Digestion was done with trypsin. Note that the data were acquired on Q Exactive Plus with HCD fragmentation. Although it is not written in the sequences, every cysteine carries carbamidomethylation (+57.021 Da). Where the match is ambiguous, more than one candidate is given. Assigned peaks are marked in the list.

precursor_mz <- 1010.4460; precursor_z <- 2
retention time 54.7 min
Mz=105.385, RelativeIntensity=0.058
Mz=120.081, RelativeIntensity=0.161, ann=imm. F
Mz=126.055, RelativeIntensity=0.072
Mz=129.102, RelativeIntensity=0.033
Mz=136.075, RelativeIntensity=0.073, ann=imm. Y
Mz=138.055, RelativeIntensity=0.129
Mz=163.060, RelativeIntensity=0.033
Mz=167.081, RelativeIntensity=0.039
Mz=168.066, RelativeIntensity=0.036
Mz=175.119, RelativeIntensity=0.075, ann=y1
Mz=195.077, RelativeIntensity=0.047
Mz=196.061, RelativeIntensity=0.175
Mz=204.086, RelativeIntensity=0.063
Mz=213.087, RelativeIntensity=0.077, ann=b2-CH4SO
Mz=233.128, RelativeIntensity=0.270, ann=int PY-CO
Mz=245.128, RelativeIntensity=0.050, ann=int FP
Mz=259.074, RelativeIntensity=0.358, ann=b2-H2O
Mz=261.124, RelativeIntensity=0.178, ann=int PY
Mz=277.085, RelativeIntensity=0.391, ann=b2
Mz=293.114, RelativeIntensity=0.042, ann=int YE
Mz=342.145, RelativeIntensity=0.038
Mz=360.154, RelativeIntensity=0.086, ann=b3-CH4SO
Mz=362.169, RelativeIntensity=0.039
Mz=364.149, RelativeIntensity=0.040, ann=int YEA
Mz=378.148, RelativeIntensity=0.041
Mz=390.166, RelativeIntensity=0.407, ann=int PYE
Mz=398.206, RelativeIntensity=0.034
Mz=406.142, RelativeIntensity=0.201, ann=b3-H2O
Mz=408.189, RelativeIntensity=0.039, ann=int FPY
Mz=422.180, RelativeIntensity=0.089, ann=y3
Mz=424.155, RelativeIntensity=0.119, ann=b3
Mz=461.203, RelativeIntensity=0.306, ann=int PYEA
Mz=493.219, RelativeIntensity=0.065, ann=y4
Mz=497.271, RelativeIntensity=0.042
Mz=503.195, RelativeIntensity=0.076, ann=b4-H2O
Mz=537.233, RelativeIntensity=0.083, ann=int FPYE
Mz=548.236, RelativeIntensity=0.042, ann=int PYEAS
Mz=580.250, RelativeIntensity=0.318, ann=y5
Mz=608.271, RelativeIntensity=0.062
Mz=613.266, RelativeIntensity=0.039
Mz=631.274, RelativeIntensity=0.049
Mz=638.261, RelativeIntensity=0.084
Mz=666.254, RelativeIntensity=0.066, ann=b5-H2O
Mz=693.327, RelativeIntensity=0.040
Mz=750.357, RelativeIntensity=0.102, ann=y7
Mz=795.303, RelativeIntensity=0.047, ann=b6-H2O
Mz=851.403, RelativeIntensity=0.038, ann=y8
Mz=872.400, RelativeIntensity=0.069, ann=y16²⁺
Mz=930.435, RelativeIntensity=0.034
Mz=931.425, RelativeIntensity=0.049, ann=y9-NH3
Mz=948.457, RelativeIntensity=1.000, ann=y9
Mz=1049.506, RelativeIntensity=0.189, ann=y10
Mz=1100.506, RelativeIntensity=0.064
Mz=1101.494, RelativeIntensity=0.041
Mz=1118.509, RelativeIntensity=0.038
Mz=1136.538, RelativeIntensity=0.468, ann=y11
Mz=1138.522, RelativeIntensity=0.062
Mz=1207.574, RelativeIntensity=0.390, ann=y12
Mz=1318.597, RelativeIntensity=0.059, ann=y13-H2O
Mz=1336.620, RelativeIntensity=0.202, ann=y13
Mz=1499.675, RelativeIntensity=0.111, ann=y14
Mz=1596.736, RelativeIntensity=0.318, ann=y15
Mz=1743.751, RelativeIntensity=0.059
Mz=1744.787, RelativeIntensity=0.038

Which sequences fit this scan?
EM(+15.99)FPYEASTPTGISASCR, almost certain

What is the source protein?
Lamina-associated polypeptide 2, isoforms beta/gamma (TMPO, P42167), residues 347 to 364.